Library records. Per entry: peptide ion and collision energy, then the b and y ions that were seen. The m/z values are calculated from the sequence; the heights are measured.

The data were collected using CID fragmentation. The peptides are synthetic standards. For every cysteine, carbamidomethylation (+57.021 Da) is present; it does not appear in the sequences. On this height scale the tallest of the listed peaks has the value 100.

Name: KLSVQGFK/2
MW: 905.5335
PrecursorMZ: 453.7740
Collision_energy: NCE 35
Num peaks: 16
147.113 3 y1
240.134 1 y4 2+
242.186 7 b2
294.181 3 y2
307.187 1 b6 2+
329.218 1 b3
333.184 1 y6 2+
351.203 8 y3
428.287 3 b4
479.261 5 y4
556.345 2 b5
578.330 7 y5
613.367 3 b6
665.362 96 y6
760.435 13 b7
778.446 100 y7

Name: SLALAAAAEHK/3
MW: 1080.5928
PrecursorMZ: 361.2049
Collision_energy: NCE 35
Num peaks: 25
142.589 1 y2 2+
147.113 1 y1
201.123 10 b2
207.111 1 y3 2+
272.160 1 b3
278.148 1 y5 2+
284.172 1 y2
313.666 1 y6 2+
349.185 2 y7 2+
385.245 1 b4
405.727 4 y8 2+
413.214 1 y3
441.246 100 y9 2+
456.282 1 b5
468.251 1 b10 2+
484.251 1 y4
497.788 2 y10 2+
527.319 1 b6
555.289 1 y5
598.356 1 b7
626.326 1 y6
669.393 1 b8
697.363 1 y7
798.436 1 b9
810.447 1 y8

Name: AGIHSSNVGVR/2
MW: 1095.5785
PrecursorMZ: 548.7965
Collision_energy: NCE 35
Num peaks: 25
175.119 5 y1
242.150 1 b3
274.187 2 y2
277.140 1 b6 2+
316.180 1 y6 2+
331.209 8 y3
334.162 4 b7 2+
379.209 22 b4
383.696 1 b8 2+
412.206 4 b9 2+
428.225 100 y8 2+
430.277 6 y4
461.741 3 b10 2+
466.241 15 b5
484.767 15 y9 2+
513.278 13 y10 2+
544.320 5 y5
631.352 32 y6
667.316 3 b7
718.384 81 y7
766.384 7 b8
823.406 4 b9
855.443 19 y8
922.474 8 b10
968.527 1 y9

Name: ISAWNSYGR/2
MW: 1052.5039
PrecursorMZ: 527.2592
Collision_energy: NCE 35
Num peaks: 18
175.119 3 y1
201.123 19 b2
232.140 10 y2
272.160 6 b3
391.683 4 y6 2+
395.204 22 y3
427.201 22 y7 2+
458.240 13 b4
470.717 10 y8 2+
482.236 34 y4
572.283 8 b5
596.279 68 y5
659.315 2 b6
782.358 62 y6
822.378 3 b7
853.395 100 y7
879.400 1 b8
940.427 38 y8

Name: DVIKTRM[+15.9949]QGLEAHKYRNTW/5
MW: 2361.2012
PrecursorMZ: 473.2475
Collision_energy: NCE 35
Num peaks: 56
205.097 3 y1
215.103 5 b2
228.644 1 b4 2+
238.482 1 b6 3+
279.168 1 b5 2+
287.493 1 b7 3+
306.145 1 y2
328.187 2 b3
330.180 1 b8 3+
349.187 3 b9 3+
357.219 1 b6 2+
359.186 15 y8 3+
370.180 1 y5 2+
386.882 1 b10 3+
402.200 4 y9 3+
420.188 1 y3
430.737 1 b7 2+
434.227 15 y6 2+
453.575 2 b12 3+
456.282 4 b4
458.902 6 y11 3+
499.261 1 b13 3+
501.588 1 y12 3+
502.757 4 y7 2+
523.277 7 b9 2+
538.275 100 y8 2+
550.600 1 y13 3+
557.329 1 b5
576.289 2 y4
579.819 4 b10 2+
596.314 4 b15 3+
602.634 20 y14 3+
602.797 20 y9 2+
636.316 7 y15 3+
644.340 8 b11 2+
648.348 1 b16 3+
659.339 1 y10 2+
679.015 2 y16 3+
679.858 1 b12 2+
686.362 1 b17 3+
687.849 1 y11 2+
713.430 1 b6
716.709 1 y17 3+
720.044 1 b18 3+
739.352 1 y5
748.388 1 b13 2+
749.732 1 y18 3+
751.879 1 y12 2+
812.435 1 b14 2+
825.396 1 y13 2+
860.466 1 b7
867.447 1 y6
903.447 1 y14 2+
988.524 1 b8
1004.506 1 y7
1074.560 1 y17 2+

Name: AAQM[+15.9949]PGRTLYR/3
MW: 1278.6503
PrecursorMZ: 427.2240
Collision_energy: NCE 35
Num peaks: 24
136.074 1 Y immonium
143.081 10 b2
175.119 1 y1
226.137 1 y3 2+
271.140 4 b3
276.661 1 y4 2+
338.182 2 y2
354.711 1 y5 2+
364.679 2 b7 2+
383.222 1 y6 2+
415.203 19 b8 2+
418.175 9 b4
431.748 6 y7 2+
451.266 1 y3
471.745 2 b9 2+
505.266 30 y8 2+
515.228 1 b5
552.314 3 y4
553.277 1 b10 2+
569.295 100 y9 2+
572.250 1 b6
604.814 13 y10 2+
708.415 1 y5
728.351 1 b7